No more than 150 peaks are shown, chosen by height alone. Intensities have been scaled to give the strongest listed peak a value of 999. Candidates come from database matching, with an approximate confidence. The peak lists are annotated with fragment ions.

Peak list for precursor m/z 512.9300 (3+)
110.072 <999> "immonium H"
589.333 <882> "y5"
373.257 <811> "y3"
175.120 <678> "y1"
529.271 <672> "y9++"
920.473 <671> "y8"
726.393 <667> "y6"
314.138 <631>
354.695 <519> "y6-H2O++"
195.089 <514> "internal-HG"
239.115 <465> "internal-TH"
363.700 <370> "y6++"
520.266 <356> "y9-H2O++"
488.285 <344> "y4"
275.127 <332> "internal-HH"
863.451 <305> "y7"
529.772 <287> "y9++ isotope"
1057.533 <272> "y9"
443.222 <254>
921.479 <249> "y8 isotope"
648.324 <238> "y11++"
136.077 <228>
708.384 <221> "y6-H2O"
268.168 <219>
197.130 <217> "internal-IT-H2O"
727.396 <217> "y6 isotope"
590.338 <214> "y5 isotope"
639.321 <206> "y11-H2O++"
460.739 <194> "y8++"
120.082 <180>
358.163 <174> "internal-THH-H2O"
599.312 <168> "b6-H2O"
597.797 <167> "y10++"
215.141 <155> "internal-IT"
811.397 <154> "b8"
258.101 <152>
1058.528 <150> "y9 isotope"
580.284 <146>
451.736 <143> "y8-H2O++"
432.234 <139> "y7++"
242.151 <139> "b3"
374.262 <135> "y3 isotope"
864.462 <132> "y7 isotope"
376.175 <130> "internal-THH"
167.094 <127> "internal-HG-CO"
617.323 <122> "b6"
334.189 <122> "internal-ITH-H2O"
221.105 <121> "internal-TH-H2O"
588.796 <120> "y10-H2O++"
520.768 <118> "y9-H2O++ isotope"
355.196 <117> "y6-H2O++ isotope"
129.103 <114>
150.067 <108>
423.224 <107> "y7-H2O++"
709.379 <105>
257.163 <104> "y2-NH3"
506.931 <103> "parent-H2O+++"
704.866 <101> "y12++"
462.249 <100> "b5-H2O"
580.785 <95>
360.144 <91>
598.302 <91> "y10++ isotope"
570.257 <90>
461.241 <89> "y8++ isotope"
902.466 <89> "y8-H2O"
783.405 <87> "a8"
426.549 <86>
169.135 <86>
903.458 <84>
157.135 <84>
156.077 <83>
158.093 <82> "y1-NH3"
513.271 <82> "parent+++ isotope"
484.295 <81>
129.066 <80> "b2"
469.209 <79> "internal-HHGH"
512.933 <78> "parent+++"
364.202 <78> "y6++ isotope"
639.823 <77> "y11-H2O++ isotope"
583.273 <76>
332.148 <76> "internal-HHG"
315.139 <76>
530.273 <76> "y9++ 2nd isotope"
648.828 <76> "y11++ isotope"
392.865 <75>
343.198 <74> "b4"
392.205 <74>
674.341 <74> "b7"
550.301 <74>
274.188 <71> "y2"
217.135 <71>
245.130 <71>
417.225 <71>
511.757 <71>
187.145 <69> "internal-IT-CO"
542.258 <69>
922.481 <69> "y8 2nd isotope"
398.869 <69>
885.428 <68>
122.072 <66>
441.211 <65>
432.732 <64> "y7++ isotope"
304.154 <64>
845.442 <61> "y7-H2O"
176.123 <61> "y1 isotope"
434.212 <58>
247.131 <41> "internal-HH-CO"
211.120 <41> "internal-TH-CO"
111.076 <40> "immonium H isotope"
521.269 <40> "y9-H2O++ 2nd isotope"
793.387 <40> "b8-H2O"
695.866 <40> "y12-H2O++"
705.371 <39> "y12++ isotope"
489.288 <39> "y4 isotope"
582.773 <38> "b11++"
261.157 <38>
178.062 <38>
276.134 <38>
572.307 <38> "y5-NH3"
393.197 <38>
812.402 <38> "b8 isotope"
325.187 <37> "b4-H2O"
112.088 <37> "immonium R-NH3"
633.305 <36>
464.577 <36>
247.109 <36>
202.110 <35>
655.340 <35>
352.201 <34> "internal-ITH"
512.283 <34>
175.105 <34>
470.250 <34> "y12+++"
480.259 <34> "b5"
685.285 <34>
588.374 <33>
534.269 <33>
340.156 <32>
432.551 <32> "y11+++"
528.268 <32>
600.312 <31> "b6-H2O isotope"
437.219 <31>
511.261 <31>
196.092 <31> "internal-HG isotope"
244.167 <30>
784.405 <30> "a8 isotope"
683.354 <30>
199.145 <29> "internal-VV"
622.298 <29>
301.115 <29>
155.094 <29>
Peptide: GAITHHGHHTDVVR
Match probability: 0.90
Modifications: none | Chemical formula: C65H101N25O19 | Taxon: Homo sapiens | Measured neutral mass: 1535.768 Da

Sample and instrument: Species of origin: Homo sapiens. The technique used to fragment the peptides was HCD.